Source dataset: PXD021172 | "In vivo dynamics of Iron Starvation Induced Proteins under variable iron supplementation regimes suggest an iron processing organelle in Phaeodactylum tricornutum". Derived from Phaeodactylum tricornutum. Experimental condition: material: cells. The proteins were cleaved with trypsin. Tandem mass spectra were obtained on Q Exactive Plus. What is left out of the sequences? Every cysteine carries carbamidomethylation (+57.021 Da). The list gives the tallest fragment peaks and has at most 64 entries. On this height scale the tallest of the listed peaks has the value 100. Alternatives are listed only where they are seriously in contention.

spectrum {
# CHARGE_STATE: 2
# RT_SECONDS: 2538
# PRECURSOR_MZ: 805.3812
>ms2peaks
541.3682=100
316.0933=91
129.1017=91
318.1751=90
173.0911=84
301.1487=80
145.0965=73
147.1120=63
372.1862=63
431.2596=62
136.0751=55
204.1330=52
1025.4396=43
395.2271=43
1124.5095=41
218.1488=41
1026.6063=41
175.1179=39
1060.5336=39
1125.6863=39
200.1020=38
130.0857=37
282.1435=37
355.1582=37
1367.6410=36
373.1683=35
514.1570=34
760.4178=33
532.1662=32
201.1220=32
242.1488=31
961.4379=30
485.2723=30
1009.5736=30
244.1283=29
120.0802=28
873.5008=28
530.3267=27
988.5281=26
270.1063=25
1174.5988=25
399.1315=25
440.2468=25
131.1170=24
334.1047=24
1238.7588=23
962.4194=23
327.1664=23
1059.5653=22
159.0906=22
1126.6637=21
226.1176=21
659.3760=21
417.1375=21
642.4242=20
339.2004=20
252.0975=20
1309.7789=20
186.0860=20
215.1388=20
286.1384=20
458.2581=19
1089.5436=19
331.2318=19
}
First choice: IGDSLVEDSM(+15.99)IDTAK
Confidence: 90%
Chemical formula: C66H112N16O28S
Monoisotopic mass: 1608.7553 Da
Mass error: -4.6 ppm
Share of listed intensity explained: 20%
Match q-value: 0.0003
Neutral mass: 1608.748 Da
Matched peaks: 129.1017 = y1-H2O, 147.1120 = y1, 1025.4396 = y9, 1124.5095 = y10, 218.1488 = y2, 130.0857 = y1-NH3, 355.1582 = b4-H2O, 373.1683 = b4, 201.1220 = y2-NH3, 961.4379 = y9-CH4SO, 286.1384 = b3